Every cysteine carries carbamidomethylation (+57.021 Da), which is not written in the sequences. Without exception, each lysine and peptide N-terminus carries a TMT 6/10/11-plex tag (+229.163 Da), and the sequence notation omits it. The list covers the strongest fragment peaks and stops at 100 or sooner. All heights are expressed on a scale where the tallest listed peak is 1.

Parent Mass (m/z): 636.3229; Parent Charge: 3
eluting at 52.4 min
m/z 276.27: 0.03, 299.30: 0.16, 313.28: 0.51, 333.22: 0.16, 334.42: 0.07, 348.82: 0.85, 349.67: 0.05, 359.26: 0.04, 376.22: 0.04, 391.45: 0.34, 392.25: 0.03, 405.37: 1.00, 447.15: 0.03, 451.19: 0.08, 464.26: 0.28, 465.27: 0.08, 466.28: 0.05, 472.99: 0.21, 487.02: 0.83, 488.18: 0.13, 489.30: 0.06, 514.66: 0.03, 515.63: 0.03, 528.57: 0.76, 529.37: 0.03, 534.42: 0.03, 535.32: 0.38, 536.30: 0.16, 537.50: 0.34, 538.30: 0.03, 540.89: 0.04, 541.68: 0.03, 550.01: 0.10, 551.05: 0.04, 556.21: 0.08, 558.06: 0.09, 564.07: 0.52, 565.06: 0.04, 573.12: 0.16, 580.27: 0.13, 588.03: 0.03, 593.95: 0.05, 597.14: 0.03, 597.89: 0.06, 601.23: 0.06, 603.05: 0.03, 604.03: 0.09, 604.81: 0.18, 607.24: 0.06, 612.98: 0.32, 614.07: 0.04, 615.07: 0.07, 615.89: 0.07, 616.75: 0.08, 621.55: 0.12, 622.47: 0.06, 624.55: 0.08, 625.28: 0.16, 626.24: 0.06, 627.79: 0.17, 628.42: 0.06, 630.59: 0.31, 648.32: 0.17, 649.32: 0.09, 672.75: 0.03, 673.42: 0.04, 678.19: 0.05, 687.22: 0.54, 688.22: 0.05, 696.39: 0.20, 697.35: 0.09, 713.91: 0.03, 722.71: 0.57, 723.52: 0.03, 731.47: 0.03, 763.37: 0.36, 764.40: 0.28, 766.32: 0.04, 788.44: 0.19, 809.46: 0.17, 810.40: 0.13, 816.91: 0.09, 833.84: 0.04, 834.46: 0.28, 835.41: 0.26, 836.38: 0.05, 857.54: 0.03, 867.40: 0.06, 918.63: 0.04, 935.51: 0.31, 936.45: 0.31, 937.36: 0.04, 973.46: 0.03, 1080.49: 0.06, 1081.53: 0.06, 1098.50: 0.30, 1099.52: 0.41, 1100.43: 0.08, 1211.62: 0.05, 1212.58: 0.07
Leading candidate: EEHAIYTADLAMGTR
Posterior probability: 99%
Explained intensity: 56%; Cleavages seen: 12 of 14; Source protein: TERF1-interacting nuclear factor 2 (TINF2, Q9BSI4); Protein positions: 307-321; Residues whose order the peaks leave open: E2-H3, T14-R15
Labelled peaks:
- 276.27: y2
- 333.22: y3
- 464.26: y4
- 535.32: y5
- 648.32: y6
- 763.37: y7
- 834.46: y8
- 935.51: y9
- 1098.50: y10
- 550.01: y10(2+)
- 1211.62: y11
- 359.26: b1
- 625.28: b3
- 313.28: b3(2+)
- 696.39: b4
- 348.82: b4(2+)
- 809.46: b5
- 405.37: b5(2+)
- 487.02: b6(2+)
- 537.50: b7(2+)
- 573.12: b8(2+)
- 687.22: b10(2+)
- 722.71: b11(2+)
- 564.07: b8-H2O(2+)
- 621.55: b9-H2O(2+)
- 465.27: y4 13C
- 536.30: y5 13C
- 626.24: b3 13C
- 649.32: y6 13C
- 697.35: b4 13C

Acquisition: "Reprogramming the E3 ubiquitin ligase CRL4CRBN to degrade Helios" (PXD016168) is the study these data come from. Organism(s): Homo sapiens. The sample: run type: fraction series; strain: Jurkat; material: cells; health: T-cell acute lymphoblastic leukemia cell line; time: 4 hours; tmt channels: vehicle (DMSO) x3, ALV1 1 µM, ALV2 1 µM; fraction: 3. The peptides result from digestion with trypsin. Precursors were fragmented using CID; instrument: Orbitrap Fusion Lumos. Expect fragment mass errors of up to 0.5 m/z.